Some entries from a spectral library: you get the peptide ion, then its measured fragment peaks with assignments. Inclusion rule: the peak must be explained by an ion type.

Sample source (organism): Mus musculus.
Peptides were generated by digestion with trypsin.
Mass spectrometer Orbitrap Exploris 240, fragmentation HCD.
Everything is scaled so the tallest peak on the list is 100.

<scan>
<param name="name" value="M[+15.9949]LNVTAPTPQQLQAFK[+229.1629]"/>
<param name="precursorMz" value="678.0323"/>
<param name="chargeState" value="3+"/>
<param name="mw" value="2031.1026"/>
<mz>120.079 186.121 197.125 198.121 214.115 214.152 226.115 228.131 230.166 233.128 242.146 257.119 261.123 311.167 354.171 375.163 376.270 410.233 446.235 467.252 474.230 523.335 552.267 557.266 582.317 594.371 595.308 628.303 646.312 704.417 705.402 722.427 835.510 946.544 963.569</mz>
<rel>24 9 17 18 10 6 57 8 59 49 9 7 34 6 48 33 100 8 8 11 18 87 10 11 11 85 8 11 8 8 33 57 28 8 14</rel>
<annotation>"Imm-F" "internal NV-CO" "b2-CH4SO" "internal PQ-CO" "internal NV" "internal QL-CO" "internal PQ" "internal LN" "whole tag" "a2" "internal QL" "internal QQ" "b2" "b3-CH4SO" "internal PQQ" "b3" "y1" "b4-CH4SO" "a4" "internal PQQL" "b4" "y2" "internal PTPQQ" "b5-H2O" "b6-CH4SO" "y3" "internal PQQLQ" "b6-H2O" "b6" "y4-H2O" "y4-NH3" "y4" "y5" "y6-NH3" "y6"</annotation>
</scan>
Chance of being right: 99%

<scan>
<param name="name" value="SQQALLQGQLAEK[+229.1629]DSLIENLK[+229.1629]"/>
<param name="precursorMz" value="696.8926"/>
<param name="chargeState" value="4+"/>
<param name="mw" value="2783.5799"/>
<mz>157.131 185.126 186.085 199.068 200.100 216.095 230.166 242.146 244.089 299.166 313.182 314.141 327.125 344.151 376.270 397.177 415.187 489.352 500.274 510.259 511.242 528.268 558.336 586.366 602.325 603.393 641.351 673.361 714.423 715.408 732.434 759.458 759.959 823.977 845.524 850.985 859.493 916.035 954.486 1008.575</mz>
<rel>6 8 17 7 13 38 56 12 6 6 15 7 9 22 100 7 29 46 11 8 6 21 10 12 10 52 11 12 9 11 63 8 10 16 17 7 20 11 7 9</rel>
<annotation>"internal AL-CO" "internal AL" "internal QG" "b2-NH3" "internal QA" "b2" "whole tag" "internal LQ" "internal EN" "internal LQG" "internal QAL" "internal QGQ" "b3-NH3" "b3" "y1" "b4-H2O" "b4" "y2" "a5" "b5-H2O" "b5-NH3" "b5" "internal AEK[+229.1629]" "y3-NH3" "internal EK[+229.1629]D" "y3" "b6" "internal AEK[+229.1629]D" "y4-H2O" "y15+++" "y4" "y9++" "y9++ isotope" "y10++" "y5" "y11-NH3++" "y11++" "y12++" "b9" "y14++"</annotation>
</scan>
Chance of being right: 99%

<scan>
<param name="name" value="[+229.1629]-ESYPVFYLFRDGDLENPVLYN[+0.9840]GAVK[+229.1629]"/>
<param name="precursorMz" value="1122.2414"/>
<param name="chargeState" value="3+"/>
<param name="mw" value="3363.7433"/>
<mz>120.079 136.074 169.131 197.125 230.166 244.089 310.209 331.213 359.207 376.270 418.243 446.238 475.337 546.373 581.304 591.286 603.393 609.298 718.417 766.398 805.417 823.912 824.413 881.477 909.934 952.480 994.560 1030.995 1031.494 1079.503 1088.016 1115.542 1136.541 1186.075 1186.574 1190.677 1228.624 1229.625 1304.719 1378.704 1381.656</mz>
<rel>7 6 17 10 51 5 4 14 23 42 8 38 17 10 27 4 100 39 44 5 18 7 10 27 24 18 14 11 18 6 19 13 21 7 16 12 7 11 7 5 8</rel>
<annotation>"Imm-F" "Imm-Y" "internal PV-CO" "internal PV" "whole tag" "internal EN" "internal PVL" "a1" "b1" "y1" "a2" "b2" "y2" "y3" "a3" "b3-H2O" "y4" "b3" "y5" "b10++" "b5" "b11++" "b11++ isotope" "y6" "b13++" "b6" "y7" "b15++" "b15++ isotope" "b16-NH3++" "b16++" "b7" "b17++" "b18++" "b18++ isotope" "y9" "b8" "b8 isotope" "y10" "y22++" "b21++"</annotation>
</scan>
Chance of being right: 99%